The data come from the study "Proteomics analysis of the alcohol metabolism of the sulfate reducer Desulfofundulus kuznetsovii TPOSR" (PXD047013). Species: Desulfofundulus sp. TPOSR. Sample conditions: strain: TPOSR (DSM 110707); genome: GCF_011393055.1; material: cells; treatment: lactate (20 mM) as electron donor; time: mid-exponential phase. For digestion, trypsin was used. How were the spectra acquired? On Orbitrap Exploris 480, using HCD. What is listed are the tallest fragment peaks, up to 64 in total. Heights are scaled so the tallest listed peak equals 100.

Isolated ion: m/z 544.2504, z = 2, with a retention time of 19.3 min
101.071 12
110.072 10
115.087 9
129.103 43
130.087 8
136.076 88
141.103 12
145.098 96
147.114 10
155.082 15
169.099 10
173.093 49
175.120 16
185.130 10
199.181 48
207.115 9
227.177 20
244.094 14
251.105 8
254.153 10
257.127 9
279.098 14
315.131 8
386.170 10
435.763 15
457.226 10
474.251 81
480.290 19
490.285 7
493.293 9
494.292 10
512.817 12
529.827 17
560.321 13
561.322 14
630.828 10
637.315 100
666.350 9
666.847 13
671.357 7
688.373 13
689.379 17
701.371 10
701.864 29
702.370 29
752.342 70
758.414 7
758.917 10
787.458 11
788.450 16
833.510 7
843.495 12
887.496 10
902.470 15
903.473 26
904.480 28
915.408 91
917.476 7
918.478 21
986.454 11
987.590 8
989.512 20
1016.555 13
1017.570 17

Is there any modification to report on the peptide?
No modification to report.

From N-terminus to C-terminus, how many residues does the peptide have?
9 residues in total.

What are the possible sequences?
TAYDYPMAR
Confidence: 0.99
Close rivals: none in contention

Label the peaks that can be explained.
136.08 → imm Y
145.10 → a2
155.08 → b2-H2O
173.09 → b2
175.12 → y1
251.11 → internal YD-CO
279.10 → internal YD
457.23 → y4-NH3
474.25 → y4
637.32 → y5
752.34 → y6
915.41 → y7

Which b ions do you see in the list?
b2.

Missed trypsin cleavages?
None.

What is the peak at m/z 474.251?
mz=474.251; ion=y4; description=the last 4 residues (PMAR), charge 1+

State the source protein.
3-methyl-2-oxobutanoate hydroxymethyltransferase (panB, A0A6N7ITN1, Desulfofundulus thermobenzoicus), residues 25 to 33 (shared; other genes: 1).